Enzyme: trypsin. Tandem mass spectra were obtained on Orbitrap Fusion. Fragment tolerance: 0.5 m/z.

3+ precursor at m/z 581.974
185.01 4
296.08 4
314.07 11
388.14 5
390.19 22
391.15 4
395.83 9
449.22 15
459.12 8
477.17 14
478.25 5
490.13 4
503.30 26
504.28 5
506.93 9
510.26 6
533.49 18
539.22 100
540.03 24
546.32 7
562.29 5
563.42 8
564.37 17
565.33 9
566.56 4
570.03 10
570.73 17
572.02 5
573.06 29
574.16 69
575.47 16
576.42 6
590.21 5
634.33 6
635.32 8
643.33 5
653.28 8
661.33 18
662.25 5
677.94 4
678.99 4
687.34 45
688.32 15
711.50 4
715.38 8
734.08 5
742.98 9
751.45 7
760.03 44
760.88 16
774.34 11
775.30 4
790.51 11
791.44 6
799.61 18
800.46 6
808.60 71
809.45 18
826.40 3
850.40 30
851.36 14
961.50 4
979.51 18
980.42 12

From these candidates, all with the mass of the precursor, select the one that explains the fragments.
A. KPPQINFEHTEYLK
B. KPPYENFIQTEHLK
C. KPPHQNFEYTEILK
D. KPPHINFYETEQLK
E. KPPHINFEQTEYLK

Candidate A, KPPQINFEHTEYLK. Match counts for b and y ions: 14 for A, 7 for B, 6 for C, 10 for D and 11 for E.

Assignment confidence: 0.99
Annotation:
m/z 395.83: y6++
m/z 539.22: y13+++
m/z 564.37: b5
m/z 635.32: y5-H2O
m/z 653.28: y5
m/z 661.33: b11++ or b6-NH3
m/z 711.50: y11++
m/z 742.98: b12++
m/z 760.03: y12++
m/z 790.51: y6 or b13-H2O++
m/z 799.61: b13++ or y13-H2O++
m/z 808.60: y13++